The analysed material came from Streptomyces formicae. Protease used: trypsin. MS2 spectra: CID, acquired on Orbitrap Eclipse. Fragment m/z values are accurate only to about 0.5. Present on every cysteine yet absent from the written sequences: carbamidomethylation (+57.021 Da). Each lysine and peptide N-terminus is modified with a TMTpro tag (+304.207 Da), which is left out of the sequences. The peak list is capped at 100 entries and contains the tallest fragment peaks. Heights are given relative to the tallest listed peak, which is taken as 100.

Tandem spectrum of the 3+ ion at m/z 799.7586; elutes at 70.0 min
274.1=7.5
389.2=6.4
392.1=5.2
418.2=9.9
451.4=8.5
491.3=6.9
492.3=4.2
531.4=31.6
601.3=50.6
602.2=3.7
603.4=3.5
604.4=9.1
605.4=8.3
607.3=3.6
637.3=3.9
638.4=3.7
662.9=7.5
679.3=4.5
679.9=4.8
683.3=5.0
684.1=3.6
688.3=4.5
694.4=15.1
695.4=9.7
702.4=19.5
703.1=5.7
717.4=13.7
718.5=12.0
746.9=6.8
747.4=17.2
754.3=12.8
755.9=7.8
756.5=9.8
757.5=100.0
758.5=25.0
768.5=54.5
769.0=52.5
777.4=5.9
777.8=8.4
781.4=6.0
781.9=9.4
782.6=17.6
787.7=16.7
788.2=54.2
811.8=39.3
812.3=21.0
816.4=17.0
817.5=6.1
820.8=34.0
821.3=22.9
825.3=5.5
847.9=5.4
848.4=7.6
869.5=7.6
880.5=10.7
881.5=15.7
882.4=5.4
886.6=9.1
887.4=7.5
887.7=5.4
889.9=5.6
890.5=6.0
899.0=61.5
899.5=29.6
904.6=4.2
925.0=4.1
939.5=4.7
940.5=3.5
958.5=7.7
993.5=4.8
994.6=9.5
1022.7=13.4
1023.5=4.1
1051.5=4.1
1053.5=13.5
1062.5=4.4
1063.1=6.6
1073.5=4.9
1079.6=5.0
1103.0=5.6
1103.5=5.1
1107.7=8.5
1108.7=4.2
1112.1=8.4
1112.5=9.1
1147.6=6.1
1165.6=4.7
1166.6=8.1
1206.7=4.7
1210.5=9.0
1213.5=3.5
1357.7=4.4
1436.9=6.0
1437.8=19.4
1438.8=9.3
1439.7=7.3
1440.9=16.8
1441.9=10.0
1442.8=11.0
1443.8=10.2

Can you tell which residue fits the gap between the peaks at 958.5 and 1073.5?
For a gap of 115.0, the match is aspartate (D), with residue mass 115.0.

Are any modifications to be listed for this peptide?
No.

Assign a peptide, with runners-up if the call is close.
{"LLPEPPAGSGTDAANTPTEVR": 0.99}

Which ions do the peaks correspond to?
274.1 y2 | 418.2 b1 | 531.4 b2 | 601.3 y5 | 602.2 y5 M+1 | 662.9 b11++ | 688.3 y14++ | 702.4 y6 | 746.9 b13-H2O++ | 755.9 b13++ | 757.5 b4 | 758.5 b4 M+1 | 782.6 b14-H2O++ | 816.4 y7 | 817.5 y7 M+1 | 820.8 y17++ | 869.5 y8-H2O | 899.0 b16++ | 958.5 y9 | 1022.7 b7 | 1023.5 b7 M+1 | 1053.5 b19-H2O++ | 1062.5 b19++ | 1073.5 y10 | 1079.6 b8 | 1112.5 b20++ | 1166.6 b9 | 1357.7 y14-H2O

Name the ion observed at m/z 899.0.
mz=899.0; ion=b16++; description=the first 16 residues (LLPEPPAGSGTDAANT), charge 2+